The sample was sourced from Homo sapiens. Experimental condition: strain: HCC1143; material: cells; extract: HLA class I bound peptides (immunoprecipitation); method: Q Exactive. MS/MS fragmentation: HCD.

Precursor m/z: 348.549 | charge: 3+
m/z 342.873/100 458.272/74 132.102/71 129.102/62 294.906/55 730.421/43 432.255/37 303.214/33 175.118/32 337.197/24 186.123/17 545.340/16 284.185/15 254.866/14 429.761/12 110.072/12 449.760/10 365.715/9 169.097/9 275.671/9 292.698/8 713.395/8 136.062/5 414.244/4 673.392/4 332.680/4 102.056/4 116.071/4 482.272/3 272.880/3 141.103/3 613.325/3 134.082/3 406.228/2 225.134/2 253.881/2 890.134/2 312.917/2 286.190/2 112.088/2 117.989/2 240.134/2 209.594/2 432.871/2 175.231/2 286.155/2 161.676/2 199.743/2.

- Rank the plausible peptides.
  KGKGQIEKR
Certainty: confident

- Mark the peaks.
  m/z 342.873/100[precursor-NH3+++] 458.272/74[y8++] 132.102/71[n/a] 129.102/62[n/a] 294.906/55[n/a] 730.421/43[y6] 432.255/37[y3] 303.214/33[y2] 175.118/32[y1] 337.197/24[n/a] 186.123/17[b2] 545.340/16[y4] 284.185/15[n/a] 254.866/14[n/a] 429.761/12[y7++] 110.072/12[n/a] 449.760/10[y8-NH3++] 365.715/9[y6++] 169.097/9[b2-NH3] 275.671/9[n/a] 292.698/8[n/a] 713.395/8[y6-NH3] 136.062/5[n/a] 414.244/4[y3-H2O] 673.392/4[y5] 332.680/4[n/a] 102.056/4[imm. E] 116.071/4[n/a] 482.272/3[b5-NH3] 272.880/3[n/a] 141.103/3[n/a] 613.325/3[n/a] 134.082/3[n/a] 406.228/2[n/a] 225.134/2[n/a] 253.881/2[n/a] 890.134/2[n/a] 312.917/2[n/a] 286.190/2[y2-NH3] 112.088/2[imm. R-NH3] 117.989/2[n/a] 240.134/2[n/a] 209.594/2[n/a] 432.871/2[n/a] 175.231/2[n/a] 286.155/2[n/a] 161.676/2[n/a] 199.743/2[n/a].

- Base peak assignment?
  The peak at m/z 342.873 is assigned to precursor-NH3+++, which represents the whole peptide after loss of ammonia.

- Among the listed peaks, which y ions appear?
  y1, y2, y3, y4, y5, y6, y7 and y8.